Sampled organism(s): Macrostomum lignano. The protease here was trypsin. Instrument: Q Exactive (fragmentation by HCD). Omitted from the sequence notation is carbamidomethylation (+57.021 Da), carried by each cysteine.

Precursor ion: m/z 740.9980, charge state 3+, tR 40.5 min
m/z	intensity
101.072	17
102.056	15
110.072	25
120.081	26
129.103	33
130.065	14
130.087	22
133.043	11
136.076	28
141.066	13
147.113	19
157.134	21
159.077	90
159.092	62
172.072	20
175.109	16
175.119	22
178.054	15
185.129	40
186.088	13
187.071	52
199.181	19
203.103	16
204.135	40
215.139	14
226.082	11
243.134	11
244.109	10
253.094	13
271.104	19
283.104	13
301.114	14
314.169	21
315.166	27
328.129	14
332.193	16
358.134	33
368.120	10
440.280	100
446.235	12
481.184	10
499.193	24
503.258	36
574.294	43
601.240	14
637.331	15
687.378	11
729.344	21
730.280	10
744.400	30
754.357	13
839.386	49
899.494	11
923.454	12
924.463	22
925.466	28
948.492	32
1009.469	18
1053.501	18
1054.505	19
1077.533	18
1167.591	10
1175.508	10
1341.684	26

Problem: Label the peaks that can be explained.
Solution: y1 +K (147.11); y2 +G (204.14); y3 +Q (332.19); y4 +N (446.24); y5 +G (503.26); y6 +A (574.29); y7 +L (687.38); y8 +G (744.40); y10 +GF (948.49); y11 +E (1077.53); y15^2 (729.34); y17^2 +GY (839.39); b2 +DA (187.07); b3 +N (301.11); b4 +G (358.13); b6 +WG (601.24); y1-H2O (129.10); y1-NH3 (130.09); y3-NH3 (315.17); b3-H2O (283.10); b14-H2O^2 (730.28); a2 (159.08); LA-CO internal (157.13); NG internal (172.07); LA internal (185.13); AN internal (186.09); GW internal (244.11); DH internal (253.09); imm. Q (101.07); imm. E (102.06); imm. H (110.07); imm. F (120.08); imm. Y (136.08); imm. W (159.09)

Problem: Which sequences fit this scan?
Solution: DANGWGYGADHEGFGLAGNQGK - confident

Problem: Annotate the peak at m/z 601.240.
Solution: The signal at m/z 601.240 corresponds to b6, namely the first 6 residues (DANGWG), charge 1+.